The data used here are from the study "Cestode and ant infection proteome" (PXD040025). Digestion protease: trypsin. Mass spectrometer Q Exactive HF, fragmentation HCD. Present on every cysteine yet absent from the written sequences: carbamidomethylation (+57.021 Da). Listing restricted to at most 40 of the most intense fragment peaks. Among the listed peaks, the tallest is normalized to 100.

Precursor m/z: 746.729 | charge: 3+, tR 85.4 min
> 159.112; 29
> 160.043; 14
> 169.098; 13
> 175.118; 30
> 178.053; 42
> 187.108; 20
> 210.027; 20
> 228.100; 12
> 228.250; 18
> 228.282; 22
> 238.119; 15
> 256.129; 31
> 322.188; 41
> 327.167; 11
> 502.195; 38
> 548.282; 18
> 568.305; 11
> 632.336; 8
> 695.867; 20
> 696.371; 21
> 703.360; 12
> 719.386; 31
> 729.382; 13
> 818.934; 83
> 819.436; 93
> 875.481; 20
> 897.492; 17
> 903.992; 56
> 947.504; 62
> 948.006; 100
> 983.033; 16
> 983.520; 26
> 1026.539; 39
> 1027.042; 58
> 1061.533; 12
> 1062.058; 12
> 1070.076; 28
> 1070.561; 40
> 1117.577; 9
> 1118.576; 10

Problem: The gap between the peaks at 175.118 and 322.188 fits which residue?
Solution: Peak-to-peak difference 147.070; matches phenylalanine (F), residue mass 147.068.

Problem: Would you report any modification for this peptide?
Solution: Nope.

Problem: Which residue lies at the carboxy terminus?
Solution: It is arginine (R).

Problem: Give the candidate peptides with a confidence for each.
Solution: VSSASGIFVQQGYPIRPEFR
Confidence in the match: firm

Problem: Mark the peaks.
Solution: {"a2": 159.112, "b2-H2O": 169.098, "y1": 175.118, "b2": 187.108, "b3-H2O": 256.129, "y2": 322.188, "b4-H2O": 327.167, "y4": 548.282, "y11++": 695.867, "y11++ iso1": 696.371, "y13++": 818.934, "y13++ iso1": 819.436, "y14++": 875.481, "y7-NH3": 897.492, "y15++": 903.992, "y16++": 947.504, "y16++ iso1": 948.006, "y17++": 983.033, "y18++": 1026.539, "y18++ iso1": 1027.042, "y19-NH3++": 1061.533, "y9-NH3": 1117.577, "y9-NH3 iso1": 1118.576}

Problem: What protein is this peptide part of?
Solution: Uncharacterized protein LOC112465267 isoform X1 (LOC112465267, A0A6J1R0J8, Temnothorax curvispinosus), residues 209 to 228 (other genes whose proteins hold it: 1).

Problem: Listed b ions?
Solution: b2.

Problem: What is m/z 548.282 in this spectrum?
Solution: Ion y4 is the peak at m/z 548.282: the last 4 residues (PEFR), charge 1+.

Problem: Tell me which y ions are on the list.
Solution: y1, y2, y4, y11, y13, y14, y15, y16, y17 and y18.